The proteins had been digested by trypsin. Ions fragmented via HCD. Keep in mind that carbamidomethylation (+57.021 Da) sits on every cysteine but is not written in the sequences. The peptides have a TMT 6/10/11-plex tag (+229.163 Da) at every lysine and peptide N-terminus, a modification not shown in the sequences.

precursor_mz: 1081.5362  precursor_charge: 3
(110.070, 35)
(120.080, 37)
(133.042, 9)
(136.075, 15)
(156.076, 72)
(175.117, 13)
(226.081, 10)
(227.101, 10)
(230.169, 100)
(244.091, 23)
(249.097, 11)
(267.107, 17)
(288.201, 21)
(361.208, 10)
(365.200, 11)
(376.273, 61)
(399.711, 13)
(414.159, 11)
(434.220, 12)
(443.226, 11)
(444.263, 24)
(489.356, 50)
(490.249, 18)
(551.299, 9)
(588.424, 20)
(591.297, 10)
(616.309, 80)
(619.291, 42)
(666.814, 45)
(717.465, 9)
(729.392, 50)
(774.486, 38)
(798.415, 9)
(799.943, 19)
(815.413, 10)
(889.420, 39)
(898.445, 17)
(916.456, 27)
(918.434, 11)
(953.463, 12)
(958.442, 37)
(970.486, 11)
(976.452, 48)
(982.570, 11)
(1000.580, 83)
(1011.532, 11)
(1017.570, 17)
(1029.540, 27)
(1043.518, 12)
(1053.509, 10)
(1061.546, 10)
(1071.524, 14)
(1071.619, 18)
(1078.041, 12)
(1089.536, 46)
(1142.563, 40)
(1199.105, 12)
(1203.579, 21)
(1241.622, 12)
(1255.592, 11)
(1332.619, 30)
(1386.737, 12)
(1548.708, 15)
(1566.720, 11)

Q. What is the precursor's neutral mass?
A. Result 3241.587 Da; calc: (m/z − 1.00728) × 3.

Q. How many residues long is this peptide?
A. Peptide length = 24 residues.

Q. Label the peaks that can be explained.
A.
* 156.076 = y1
* 414.159 = y3
* 361.208 = b1
* 490.249 = b2
* 619.291 = b3
* 815.413 = b5
* 916.456 = b6
* 1029.540 = b7
* 1241.622 = b9
* 799.943 = b10^2
* 1078.041 = b15^2
* 1142.563 = b16^2
* 1199.105 = b17^2
* 267.107 = y2-H2O
* 898.445 = b6-H2O
* 1011.532 = b7-H2O
* 591.297 = a3
* 110.070 = H immonium
* 120.080 = F immonium
* 230.169 = tag ion

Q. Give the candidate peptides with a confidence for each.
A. MEEPVTIPDKPNSEEEIVSFVEEH
Reliability: very high, 99%

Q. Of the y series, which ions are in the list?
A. y1 and y3.

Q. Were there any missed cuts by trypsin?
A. Missed cleavages: none.

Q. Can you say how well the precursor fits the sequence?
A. By calculation the m/z is 1081.5442, which means an error of -7.4 ppm.

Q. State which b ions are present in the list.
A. b1, b2, b3, b5, b6, b7, b9, b10, b15, b16 and b17.